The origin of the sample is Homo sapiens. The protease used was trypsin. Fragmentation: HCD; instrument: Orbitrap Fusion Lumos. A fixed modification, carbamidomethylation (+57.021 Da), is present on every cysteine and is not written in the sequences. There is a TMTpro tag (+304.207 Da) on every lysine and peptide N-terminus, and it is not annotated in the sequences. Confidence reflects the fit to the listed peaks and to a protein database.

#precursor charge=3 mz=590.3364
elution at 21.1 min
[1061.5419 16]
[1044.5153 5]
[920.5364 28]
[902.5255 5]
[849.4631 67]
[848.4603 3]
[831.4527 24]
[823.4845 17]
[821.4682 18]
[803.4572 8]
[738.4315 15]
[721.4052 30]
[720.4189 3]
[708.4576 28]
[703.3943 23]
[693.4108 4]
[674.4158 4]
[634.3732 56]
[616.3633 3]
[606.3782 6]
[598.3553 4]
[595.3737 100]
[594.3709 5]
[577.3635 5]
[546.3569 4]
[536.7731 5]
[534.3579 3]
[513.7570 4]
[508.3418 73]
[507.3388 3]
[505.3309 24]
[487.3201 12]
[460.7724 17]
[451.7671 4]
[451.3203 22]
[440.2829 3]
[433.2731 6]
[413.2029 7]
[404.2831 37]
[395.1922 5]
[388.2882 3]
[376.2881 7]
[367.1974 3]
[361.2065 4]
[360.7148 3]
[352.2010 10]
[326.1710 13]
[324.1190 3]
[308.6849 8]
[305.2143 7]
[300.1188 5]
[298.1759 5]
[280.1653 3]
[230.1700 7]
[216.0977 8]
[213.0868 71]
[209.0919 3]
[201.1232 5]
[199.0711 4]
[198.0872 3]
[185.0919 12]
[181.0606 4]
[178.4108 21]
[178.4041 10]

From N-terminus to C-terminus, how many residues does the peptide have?
The peptide has 11 residues.

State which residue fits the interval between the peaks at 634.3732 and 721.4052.
The residue mass of serine (S) is 87.0320, which matches the gap of 87.0320.

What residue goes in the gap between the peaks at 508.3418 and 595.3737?
Taking the difference yields 87.0319, in agreement with serine (S), residue mass 87.0320.

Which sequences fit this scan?
VTESQPDLSGK
Est. probability: 99%
Runners-up: n/a

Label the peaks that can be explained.
451.32 = y1 | 508.34 = y2 | 595.37 = y3 | 708.46 = y4 | 823.48 = y5 | 920.54 = y6 | 460.77 = y6++ | 404.28 = b1 | 505.33 = b2 | 634.37 = b3 | 721.41 = b4 | 849.46 = b5 | 1061.54 = b7 | 577.36 = y3-H2O | 902.53 = y6-H2O | 451.77 = y6-H2O++ | 487.32 = b2-H2O | 616.36 = b3-H2O | 703.39 = b4-H2O | 831.45 = b5-H2O | 1044.52 = b7-NH3 | 376.29 = a1 | 606.38 = a3 | 693.41 = a4 | 821.47 = a5 | 185.09 = int PD-CO | 198.09 = int SQ-H2O | 201.12 = int LS | 213.09 = int PD | 216.10 = int SQ | 326.17 = int PDL | 413.20 = int PDLS | 305.21 = tag ion